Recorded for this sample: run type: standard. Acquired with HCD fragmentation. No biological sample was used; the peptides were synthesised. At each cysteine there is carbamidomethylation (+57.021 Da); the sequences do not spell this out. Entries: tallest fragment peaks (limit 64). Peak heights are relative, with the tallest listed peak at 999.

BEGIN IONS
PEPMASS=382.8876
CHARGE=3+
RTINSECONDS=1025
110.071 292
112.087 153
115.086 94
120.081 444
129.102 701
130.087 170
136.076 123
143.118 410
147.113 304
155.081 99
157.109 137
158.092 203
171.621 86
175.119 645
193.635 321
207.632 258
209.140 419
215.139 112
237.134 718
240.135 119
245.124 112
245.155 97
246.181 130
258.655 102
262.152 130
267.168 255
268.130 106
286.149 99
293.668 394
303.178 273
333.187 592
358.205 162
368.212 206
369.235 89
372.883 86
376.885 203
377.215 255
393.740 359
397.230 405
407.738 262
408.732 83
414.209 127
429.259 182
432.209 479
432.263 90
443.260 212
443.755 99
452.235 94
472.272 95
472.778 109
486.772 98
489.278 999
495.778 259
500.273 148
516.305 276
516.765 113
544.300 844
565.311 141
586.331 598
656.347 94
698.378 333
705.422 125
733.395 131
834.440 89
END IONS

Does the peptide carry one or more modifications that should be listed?
The answer is no.

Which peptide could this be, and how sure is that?
#1 RRTFPGVASR, high

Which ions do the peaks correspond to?
112.087 is imm(R-NH3), 120.081 is imm(F), 155.081 is internal PG, 157.109 is b2^2, 158.092 is y1-NH3, 175.119 is y1, 207.632 is b3^2, 245.124 is y2-NH3, 262.152 is y2, 293.668 is y6^2, 333.187 is y3, 358.205 is b6^2, 376.885 is precursor-H2O^3, 377.215 is precursor-NH3^3, 397.230 is b3-NH3, 407.738 is b7^2, 432.263 is y4, 443.260 is b8^2, 486.772 is b9^2, 489.278 is y5, 495.778 is y9^2, 544.300 is b4-NH3, 586.331 is y6, 698.378 is b6-NH3, 733.395 is y7, 834.440 is y8

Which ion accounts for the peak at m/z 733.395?
The signal at m/z 733.395 corresponds to y7, namely the last 7 residues (FPGVASR), charge 1+.

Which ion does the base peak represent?
The ion at m/z 489.278 is y5, corresponding to the last 5 residues (GVASR), charge 1+.